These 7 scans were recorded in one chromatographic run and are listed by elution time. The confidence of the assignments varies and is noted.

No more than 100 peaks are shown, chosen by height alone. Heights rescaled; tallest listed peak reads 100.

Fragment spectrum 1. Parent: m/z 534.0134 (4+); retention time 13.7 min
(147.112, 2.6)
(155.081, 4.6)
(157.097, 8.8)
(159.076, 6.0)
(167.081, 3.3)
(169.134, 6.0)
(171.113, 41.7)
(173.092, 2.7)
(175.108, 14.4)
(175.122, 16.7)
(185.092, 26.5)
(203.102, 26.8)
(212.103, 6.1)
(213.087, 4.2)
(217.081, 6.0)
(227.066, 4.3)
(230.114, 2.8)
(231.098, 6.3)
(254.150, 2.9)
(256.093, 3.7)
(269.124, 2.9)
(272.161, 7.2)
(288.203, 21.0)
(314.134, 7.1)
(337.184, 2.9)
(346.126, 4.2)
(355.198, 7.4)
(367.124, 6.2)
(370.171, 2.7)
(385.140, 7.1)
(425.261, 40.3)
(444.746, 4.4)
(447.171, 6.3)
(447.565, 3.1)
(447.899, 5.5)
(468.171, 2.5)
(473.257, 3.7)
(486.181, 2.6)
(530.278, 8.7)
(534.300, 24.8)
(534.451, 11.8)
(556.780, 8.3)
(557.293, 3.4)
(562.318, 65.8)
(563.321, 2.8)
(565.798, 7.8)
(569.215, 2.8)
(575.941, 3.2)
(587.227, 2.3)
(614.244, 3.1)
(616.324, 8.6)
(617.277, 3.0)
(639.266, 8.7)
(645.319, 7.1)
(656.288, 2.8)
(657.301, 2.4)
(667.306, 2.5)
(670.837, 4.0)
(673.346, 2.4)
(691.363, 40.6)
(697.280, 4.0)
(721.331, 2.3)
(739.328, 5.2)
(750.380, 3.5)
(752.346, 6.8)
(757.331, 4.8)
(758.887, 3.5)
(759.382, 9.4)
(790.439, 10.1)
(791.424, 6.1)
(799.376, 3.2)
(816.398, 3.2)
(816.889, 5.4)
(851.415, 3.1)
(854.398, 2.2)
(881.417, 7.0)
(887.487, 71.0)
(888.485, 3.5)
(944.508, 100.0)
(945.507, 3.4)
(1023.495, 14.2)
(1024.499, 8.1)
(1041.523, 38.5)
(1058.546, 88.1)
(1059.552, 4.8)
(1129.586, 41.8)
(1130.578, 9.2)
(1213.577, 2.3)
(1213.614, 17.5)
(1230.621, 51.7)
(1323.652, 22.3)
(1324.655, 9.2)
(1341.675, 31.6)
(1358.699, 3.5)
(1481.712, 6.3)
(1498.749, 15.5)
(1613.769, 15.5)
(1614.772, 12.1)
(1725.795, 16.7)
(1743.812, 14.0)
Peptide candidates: {"AVTTEN(+0.98)GTQTANGPVEHHIR": "99%"}
Molecular formula: C88H141N29O33
Calculated mass: 2132.0247 Da
Precursor mass error: -0.1 ppm
Backbone bonds with an ion: 16 of 19
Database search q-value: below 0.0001
Order taken from the database: A1-V2, T4-E5, G7-T8
Interpreted peaks:
944.508 → y8
1058.546 → y9
887.487 → y7
562.318 → y4
1230.621 → y11
1129.586 → y10
171.113 → b2
691.363 → y5
425.261 → y3
1041.523 → y9-NH3
1341.675 → y12-NH3
203.102 → internal TT
185.092 → internal TT-H2O
288.203 → y2
1213.614 → y11-NH3
175.122 → y1
1498.749 → y14-H2O
1613.769 → y15-H2O
175.108 → internal TT-CO
1743.812 → y16-NH3
1614.772 → y15-H2O+i
790.439 → y6
556.780 → y10-NH3²⁺
355.198 → b4-H2O
272.161 → b3
231.098 → internal TE
447.171 → internal TTEN(+0.98)
212.103 → internal TQ-H2O
159.076 → internal GT
757.331 → b8-H2O
1059.552 → y9+i
155.081 → internal GP
213.087 → internal TE-H2O
346.126 → internal TEN(+0.98)
670.837 → y12-H2O²⁺
1358.699 → y12
758.887 → y14²⁺
888.485 → y7+i
750.380 → y14-NH3²⁺
945.507 → y8+i
816.398 → y15²⁺
617.277 → b6
269.124 → internal NGP
254.150 → b3-H2O
337.184 → y5-H2O²⁺
656.288 → b7-H2O
563.321 → y4+i
230.114 → internal TQ
173.092 → internal TA
673.346 → y5-H2O

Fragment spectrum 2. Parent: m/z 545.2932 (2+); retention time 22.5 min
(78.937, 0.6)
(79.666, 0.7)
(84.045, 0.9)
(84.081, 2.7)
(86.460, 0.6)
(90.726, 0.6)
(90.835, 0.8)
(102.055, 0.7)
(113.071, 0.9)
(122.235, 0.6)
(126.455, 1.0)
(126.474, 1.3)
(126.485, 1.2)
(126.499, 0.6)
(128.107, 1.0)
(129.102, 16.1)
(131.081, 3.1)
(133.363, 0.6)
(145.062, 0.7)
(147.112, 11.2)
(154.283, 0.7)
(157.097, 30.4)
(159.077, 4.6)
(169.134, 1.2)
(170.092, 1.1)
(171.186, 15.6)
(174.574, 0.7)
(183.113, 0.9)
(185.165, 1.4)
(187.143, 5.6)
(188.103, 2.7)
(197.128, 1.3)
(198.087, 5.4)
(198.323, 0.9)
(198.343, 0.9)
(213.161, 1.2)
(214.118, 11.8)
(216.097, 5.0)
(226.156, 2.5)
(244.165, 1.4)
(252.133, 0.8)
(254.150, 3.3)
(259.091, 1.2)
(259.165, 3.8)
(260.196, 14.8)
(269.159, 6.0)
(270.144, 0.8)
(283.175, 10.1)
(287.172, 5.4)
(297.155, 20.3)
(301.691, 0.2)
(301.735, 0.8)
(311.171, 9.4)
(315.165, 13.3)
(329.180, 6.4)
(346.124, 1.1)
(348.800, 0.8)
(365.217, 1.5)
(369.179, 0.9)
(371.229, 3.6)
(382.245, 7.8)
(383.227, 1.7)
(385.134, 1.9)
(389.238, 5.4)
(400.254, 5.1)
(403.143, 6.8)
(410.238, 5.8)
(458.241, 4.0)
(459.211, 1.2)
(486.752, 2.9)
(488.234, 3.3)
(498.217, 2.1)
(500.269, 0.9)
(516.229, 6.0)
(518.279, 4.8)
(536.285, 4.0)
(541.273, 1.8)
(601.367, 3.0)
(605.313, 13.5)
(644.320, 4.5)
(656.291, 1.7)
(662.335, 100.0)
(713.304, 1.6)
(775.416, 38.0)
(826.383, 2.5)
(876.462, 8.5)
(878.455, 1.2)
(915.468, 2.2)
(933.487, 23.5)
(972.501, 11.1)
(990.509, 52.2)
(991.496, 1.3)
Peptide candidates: {"VGGTIGSEELK": "99%"}
Molecular formula: C46H80N12O18
Calculated mass: 1088.5714 Da
Precursor mass error: +0.5 ppm
Backbone bonds with an ion: 10 of 10
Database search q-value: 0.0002
Cleavage: one end was not made by the enzyme
Order taken from the database: none
Interpreted peaks:
662.335 → y6
990.509 → y10
775.416 → y7
157.097 → b2
933.487 → y9
297.155 → b4-H2O
129.102 → a2
260.196 → y2
605.313 → y5
315.165 → b4
214.118 → b3
147.112 → y1
972.501 → y10-H2O
876.462 → y8
403.143 → internal GSEE
329.180 → internal GGTI
410.238 → b5-H2O
198.087 → internal GGT-H2O
389.238 → y3
287.172 → a4
216.097 → internal GGT
518.279 → y4
159.077 → internal GT
644.320 → y6-H2O
458.241 → y9-H2O²⁺
536.285 → precursor-H2O²⁺
371.229 → y3-H2O
131.081 → internal GT-CO
486.752 → y10-H2O²⁺
84.081 → K-NH3 immonium
915.468 → y9-H2O
459.211 → internal SEEL
259.091 → internal EE
346.124 → internal SEE
84.045 → E-H2O immonium
500.269 → y4-H2O
145.062 → internal GS
102.055 → E immonium

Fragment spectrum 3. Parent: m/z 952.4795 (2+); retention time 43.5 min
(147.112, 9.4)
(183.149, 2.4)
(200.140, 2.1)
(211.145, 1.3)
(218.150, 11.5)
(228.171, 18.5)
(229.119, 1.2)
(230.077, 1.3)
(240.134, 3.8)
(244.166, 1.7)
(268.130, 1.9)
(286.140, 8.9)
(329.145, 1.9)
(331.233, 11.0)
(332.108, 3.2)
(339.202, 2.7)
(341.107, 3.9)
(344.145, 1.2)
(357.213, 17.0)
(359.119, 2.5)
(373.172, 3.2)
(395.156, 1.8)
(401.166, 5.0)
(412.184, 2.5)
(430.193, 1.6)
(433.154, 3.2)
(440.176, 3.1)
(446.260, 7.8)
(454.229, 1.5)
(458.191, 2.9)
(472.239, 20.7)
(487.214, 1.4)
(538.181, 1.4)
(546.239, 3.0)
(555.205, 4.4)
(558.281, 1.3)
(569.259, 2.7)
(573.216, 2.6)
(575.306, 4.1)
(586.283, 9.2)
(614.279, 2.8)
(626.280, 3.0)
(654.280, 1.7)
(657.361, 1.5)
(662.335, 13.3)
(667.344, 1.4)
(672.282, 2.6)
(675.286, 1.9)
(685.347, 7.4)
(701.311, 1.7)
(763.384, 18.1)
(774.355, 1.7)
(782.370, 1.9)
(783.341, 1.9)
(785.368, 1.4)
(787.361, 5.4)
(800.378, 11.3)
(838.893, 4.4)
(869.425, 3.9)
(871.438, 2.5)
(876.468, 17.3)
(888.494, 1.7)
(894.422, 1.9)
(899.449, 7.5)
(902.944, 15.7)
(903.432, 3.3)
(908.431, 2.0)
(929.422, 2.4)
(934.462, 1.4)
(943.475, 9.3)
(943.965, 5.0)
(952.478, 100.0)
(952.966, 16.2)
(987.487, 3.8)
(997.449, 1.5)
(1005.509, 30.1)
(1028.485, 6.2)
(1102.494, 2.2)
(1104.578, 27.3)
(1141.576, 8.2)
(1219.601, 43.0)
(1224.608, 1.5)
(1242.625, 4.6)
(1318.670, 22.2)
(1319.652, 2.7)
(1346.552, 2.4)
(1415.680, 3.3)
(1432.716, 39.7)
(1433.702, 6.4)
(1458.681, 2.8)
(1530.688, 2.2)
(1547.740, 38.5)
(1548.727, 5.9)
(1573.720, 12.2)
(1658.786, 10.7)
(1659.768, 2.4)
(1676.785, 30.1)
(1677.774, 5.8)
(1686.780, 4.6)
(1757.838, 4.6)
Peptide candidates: {"VKEN(+0.98)NVDVELTSEDLAK": "75%", "VKENN(+0.98)VDVELTSEDLAK": "20%"}
Same sequence; the site is what is uncertain.
Interpreted peaks (top candidate):
952.478 → precursor²⁺
1219.601 → y11
1432.716 → y13
1547.740 → y14
1005.509 → y9
1676.785 → y15
1104.578 → y10
1318.670 → y12
472.239 → b4
228.171 → b2
763.384 → y7
876.468 → y8
357.213 → b3
902.944 → y16²⁺
662.335 → y6
1573.720 → b14
218.150 → y2
800.378 → b7
331.233 → y3
1658.786 → y15-H2O
147.112 → y1
943.475 → precursor-H2O²⁺
586.283 → b5
1141.576 → b10
446.260 → y4
899.449 → b8
685.347 → b6
1028.485 → b9
1677.774 → y15+i
787.361 → b14²⁺
943.965 → precursor-NH3²⁺
1757.838 → b16
1242.625 → b11
838.893 → y15²⁺
575.306 → y5
341.107 → internal EN(+0.98)N-H2O
1415.680 → y13-NH3
433.154 → internal TSED
332.108 → internal SED
373.172 → internal KEN(+0.98)
458.191 → internal EN(+0.98)NV
1458.681 → b13
339.202 → b3-H2O
569.259 → b5-NH3
359.119 → internal EN(+0.98)N
1659.768 → y15-NH3
200.140 → y2-H2O
782.370 → b7-H2O
894.422 → y16-NH3²⁺
329.145 → internal N(+0.98)NV
1224.608 → b11-H2O
454.229 → b4-H2O
657.361 → a6
667.344 → b6-H2O
487.214 → internal KEN(+0.98)N
230.077 → internal N(+0.98)N
211.145 → b2-NH3
558.281 → y5-NH3
229.119 → internal VE
344.145 → internal DVE

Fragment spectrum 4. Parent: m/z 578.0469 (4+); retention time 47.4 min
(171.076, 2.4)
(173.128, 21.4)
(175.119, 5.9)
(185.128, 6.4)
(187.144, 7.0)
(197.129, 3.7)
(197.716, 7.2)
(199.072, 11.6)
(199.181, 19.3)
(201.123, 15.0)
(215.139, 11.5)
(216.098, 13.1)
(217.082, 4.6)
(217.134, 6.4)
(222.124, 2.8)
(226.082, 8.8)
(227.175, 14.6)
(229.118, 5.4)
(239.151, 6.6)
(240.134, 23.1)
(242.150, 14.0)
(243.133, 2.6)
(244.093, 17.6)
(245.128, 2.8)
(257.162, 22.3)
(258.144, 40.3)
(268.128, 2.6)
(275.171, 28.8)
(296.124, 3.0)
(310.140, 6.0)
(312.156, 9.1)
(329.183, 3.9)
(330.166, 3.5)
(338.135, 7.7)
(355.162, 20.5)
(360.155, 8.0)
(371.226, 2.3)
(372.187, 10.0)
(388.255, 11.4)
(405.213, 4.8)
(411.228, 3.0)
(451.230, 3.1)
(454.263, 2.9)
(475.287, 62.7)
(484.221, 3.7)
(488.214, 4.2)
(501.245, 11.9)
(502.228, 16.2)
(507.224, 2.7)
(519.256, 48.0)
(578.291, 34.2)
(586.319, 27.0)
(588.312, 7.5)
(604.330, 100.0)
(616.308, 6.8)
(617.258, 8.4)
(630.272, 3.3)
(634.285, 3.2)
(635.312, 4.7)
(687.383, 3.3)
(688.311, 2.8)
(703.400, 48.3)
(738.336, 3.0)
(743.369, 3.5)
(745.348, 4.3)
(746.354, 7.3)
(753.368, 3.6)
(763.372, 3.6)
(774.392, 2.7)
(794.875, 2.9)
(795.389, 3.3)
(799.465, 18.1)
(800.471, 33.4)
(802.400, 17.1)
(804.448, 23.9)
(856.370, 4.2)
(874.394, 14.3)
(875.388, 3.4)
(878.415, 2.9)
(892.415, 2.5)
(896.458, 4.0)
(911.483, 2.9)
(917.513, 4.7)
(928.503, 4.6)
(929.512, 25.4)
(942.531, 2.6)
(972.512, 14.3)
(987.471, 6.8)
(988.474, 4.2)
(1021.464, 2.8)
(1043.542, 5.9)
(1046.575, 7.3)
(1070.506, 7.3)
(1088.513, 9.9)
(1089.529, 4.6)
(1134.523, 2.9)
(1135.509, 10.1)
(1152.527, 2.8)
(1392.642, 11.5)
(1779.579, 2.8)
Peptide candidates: {"N(+0.98)QKFPFDQEKEITVESIQK": "80%", "NQ(+0.98)KFPFDQEKEITVESIQK": "20%"}
Same sequence; the site is what is uncertain.
Interpreted peaks (top candidate):
604.330 → y5
475.287 → y4
703.400 → y6
519.256 → b4
258.144 → y2-NH3
275.171 → y2
586.319 → y5-H2O
804.448 → y7
257.162 → y2-H2O
173.128 → internal TV-CO
355.162 → b3-NH3
244.093 → b2
502.228 → b4-NH3
201.123 → internal TV
242.150 → internal IQ
216.098 → a2
501.245 → b4-H2O
199.072 → internal ES-H2O
215.139 → internal IT
1392.642 → b11
388.255 → y3
1135.509 → b9
372.187 → b3
312.156 → internal TVE-H2O
226.082 → b2-H2O
617.258 → internal PFDQE
360.155 → internal PFD
588.312 → a5
746.354 → b6-NH3
1046.575 → y9
187.144 → internal IT-CO
616.308 → b5
217.134 → internal FP-CO
229.118 → internal VE
217.082 → internal ES
745.348 → internal PFDQEK
488.214 → internal PFDQ
329.183 → internal SIQ
197.129 → internal IT-H2O
753.368 → b12²⁺
763.372 → b6
330.166 → internal TVE
878.415 → b7
245.128 → internal FP
688.311 → b11-NH3²⁺
507.224 → internal FPFD
243.133 → internal EI
371.226 → y3-NH3

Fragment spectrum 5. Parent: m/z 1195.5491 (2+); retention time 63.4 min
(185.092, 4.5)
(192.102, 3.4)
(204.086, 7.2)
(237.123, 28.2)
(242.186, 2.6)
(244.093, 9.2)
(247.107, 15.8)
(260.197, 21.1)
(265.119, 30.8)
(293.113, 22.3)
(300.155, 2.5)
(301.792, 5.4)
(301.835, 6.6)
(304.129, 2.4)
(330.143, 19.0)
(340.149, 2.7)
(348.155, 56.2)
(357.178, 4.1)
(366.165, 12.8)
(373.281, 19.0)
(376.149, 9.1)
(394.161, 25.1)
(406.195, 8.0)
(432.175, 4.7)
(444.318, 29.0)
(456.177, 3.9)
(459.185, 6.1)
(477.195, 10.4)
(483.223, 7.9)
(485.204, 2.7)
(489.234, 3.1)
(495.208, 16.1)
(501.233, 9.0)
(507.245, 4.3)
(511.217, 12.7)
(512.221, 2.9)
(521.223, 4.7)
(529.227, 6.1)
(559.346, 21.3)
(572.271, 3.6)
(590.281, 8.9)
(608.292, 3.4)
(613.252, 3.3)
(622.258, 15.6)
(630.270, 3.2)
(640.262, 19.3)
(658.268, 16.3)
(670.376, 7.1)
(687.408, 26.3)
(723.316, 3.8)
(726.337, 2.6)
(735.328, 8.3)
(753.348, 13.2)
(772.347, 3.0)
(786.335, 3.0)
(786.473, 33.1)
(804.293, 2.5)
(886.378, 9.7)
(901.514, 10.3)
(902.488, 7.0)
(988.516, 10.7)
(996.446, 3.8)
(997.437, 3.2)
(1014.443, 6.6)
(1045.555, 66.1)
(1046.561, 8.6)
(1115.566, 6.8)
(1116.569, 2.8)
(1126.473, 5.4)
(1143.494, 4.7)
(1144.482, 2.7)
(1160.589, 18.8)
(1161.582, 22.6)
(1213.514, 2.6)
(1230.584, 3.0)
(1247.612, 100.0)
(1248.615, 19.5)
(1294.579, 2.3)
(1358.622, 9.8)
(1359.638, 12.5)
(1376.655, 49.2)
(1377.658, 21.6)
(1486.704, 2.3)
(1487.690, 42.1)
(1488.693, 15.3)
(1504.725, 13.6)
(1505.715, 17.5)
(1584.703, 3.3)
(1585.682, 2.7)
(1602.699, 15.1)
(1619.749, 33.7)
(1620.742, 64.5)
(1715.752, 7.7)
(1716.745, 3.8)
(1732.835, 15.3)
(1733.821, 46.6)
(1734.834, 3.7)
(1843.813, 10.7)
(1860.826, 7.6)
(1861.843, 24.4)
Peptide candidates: {"YTTYELN(+0.98)QESDGSDVQDALLK": "99%"}
Molecular formula: C102H156N24O42
Calculated mass: 2389.0809 Da
Precursor mass error: +1.2 ppm
Backbone bonds with an ion: 18 of 20
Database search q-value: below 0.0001
Order taken from the database: Y1-T2, L20-K21
Interpreted peaks:
1247.612 → y12
1045.555 → y10
1620.742 → y15+i
348.155 → b3-H2O
1376.655 → y13
1487.690 → y14-NH3
1619.749 → y15
786.473 → y7
265.119 → b2
444.318 → y4
237.123 → a2
687.408 → y6
394.161 → internal TYE
1861.843 → y17
293.113 → internal YE
1377.658 → y13+i
559.346 → y5
260.197 → y2
1248.615 → y12+i
640.262 → b5-H2O
373.281 → y3
1160.589 → y11
658.268 → b5
495.208 → internal TTYE
247.107 → b2-H2O
1488.693 → y14-NH3+i
1732.835 → y16
1602.699 → y15-NH3
1504.725 → y14
753.348 → b6-H2O
366.165 → b3
511.217 → b4-H2O
1359.638 → y13-NH3
988.516 → y9
901.514 → y8
1358.622 → y13-H2O
886.378 → b7
244.093 → internal N(+0.98)Q
376.149 → internal TYE-H2O
501.233 → a4
1046.561 → y10+i
406.195 → internal YEL
670.376 → y6-NH3
1014.443 → b8
529.227 → b4
1126.473 → b9-NH3
1143.494 → b9
521.223 → internal YELN(+0.98)
507.245 → internal TYEL
357.178 → internal LN(+0.98)Q
996.446 → b8-H2O
572.271 → y11-NH3²⁺
1230.584 → y12-NH3
512.221 → b4-H2O+i
242.186 → y2-H2O
1213.514 → b10-NH3
300.155 → internal DAL
1486.704 → y14-H2O

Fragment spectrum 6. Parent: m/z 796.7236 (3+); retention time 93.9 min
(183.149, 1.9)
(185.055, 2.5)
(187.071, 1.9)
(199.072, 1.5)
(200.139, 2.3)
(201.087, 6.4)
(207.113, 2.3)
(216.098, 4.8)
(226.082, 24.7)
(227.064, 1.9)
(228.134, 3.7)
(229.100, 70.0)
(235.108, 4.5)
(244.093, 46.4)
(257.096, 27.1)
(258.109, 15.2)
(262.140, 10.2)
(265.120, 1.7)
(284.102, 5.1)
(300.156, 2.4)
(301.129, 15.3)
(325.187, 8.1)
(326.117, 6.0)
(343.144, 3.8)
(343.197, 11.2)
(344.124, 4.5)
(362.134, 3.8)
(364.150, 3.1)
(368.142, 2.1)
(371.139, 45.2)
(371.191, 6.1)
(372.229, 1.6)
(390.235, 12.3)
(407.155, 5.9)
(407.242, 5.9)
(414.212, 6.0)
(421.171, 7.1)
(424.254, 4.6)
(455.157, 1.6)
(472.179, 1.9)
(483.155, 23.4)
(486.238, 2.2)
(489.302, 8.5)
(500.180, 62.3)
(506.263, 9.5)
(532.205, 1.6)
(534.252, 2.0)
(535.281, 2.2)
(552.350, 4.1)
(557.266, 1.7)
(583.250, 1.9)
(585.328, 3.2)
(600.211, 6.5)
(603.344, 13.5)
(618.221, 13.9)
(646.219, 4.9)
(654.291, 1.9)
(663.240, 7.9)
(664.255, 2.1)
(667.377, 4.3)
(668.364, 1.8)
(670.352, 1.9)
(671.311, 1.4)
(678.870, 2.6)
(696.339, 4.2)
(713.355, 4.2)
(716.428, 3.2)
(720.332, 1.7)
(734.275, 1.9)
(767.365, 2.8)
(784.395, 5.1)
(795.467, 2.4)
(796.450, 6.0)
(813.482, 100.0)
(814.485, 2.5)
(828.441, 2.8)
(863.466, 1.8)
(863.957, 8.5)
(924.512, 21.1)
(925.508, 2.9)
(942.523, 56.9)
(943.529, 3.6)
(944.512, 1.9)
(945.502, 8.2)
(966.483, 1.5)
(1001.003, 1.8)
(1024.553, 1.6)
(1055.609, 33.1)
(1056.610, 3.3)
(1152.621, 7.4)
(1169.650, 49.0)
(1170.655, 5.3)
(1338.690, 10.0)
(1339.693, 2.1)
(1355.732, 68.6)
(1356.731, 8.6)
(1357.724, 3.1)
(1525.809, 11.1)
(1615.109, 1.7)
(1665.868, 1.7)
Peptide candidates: {"C(+39.99)INEYAEGIWNIEPLNVKDK": "75%"}
Interpreted peaks:
813.482 → y7
229.100 → a2
1355.732 → y11
500.180 → b4
942.523 → y8
1169.650 → y10
244.093 → internal NE
371.139 → b3
1055.609 → y9
257.096 → b2
226.082 → internal NE-H2O
483.155 → b4-NH3
924.512 → y8-H2O
301.129 → internal WN
258.109 → internal AEG
603.344 → y5
390.235 → y3
343.197 → internal VKD
262.140 → y2
1338.690 → y11-NH3
1356.731 → y11+i
489.302 → y4
325.187 → internal PLN
663.240 → b5
1152.621 → y10-NH3
421.171 → internal YAEG
201.087 → internal AE
371.191 → internal AEGI
414.212 → internal IWN
407.242 → y7²⁺
407.155 → internal NEY
1170.655 → y10+i
646.219 → b5-NH3
216.098 → internal NE-CO
424.254 → internal PLNV
235.108 → internal YA
667.377 → internal PLNVKD
552.350 → internal PLNVK
343.144 → a3
228.134 → internal IN
943.529 → y8+i
1056.610 → y9+i
716.428 → y6
585.328 → y10²⁺
364.150 → internal EYA
1357.724 → y11+2i
925.508 → y8-H2O+i
814.485 → y7+i
300.156 → internal EGI
200.139 → internal IN-CO
207.113 → internal YA-CO
1339.693 → y11-NH3+i
187.071 → internal EG
734.275 → b6
1001.003 → y17-NH3²⁺
863.466 → y15²⁺
372.229 → y3-H2O

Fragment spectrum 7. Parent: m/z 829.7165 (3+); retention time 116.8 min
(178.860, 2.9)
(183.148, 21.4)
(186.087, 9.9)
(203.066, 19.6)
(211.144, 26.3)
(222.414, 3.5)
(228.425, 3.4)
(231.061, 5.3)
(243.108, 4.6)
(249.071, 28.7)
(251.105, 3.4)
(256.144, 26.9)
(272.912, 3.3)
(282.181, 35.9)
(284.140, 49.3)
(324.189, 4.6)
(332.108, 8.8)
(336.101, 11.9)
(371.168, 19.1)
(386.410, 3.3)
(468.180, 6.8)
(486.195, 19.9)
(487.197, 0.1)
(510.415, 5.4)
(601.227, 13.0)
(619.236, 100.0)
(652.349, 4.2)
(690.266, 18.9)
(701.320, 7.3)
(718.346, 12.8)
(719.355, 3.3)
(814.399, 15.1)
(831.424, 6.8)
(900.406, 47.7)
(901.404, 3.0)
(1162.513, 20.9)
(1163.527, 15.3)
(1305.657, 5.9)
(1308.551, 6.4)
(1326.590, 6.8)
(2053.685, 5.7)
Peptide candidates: {"NAGFTNIISEDYYVPLAPWSDD": "90%"}
Molecular formula: C114H159N25O38
Calculated mass: 2486.1278 Da
Precursor mass error: -0.0 ppm
Backbone bonds with an ion: 10 of 21
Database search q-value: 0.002
Cleavage: one end was not made by the enzyme
Order taken from the database: N1-A2, F4-I7, S9-D11, Y12-V14, P15-L16, P18-W19
Interpreted peaks:
619.236 → y5
284.140 → internal PW
900.406 → y8
282.181 → internal PLA
249.071 → y2
256.144 → internal PW-CO
211.144 → internal PL
183.148 → internal PL-CO
1162.513 → b11
486.195 → internal PWSD
203.066 → internal SD
371.168 → internal PWS
690.266 → y6
814.399 → b8-NH3
601.227 → y5-H2O
718.346 → b7
336.101 → y3
186.087 → b2
332.108 → internal SED
701.320 → b7-NH3
831.424 → b8
1308.551 → b12-NH3
231.061 → y2-H2O
243.108 → b3
719.355 → b7+i
901.404 → y8+i
487.197 → internal PWSD+i

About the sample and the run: Species sampled: Sordaria macrospora. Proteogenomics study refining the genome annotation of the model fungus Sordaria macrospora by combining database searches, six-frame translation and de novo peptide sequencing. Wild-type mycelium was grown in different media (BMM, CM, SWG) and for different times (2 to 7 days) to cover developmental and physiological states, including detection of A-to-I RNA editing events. Sample conditions: strain: R19027 (wild type); genotype: wild type; genome: PRJNA391581; material: mycelium; time: 7 days; medium: BMM liquid medium; method: trypsin digestion, pH 8. Digest: trypsin.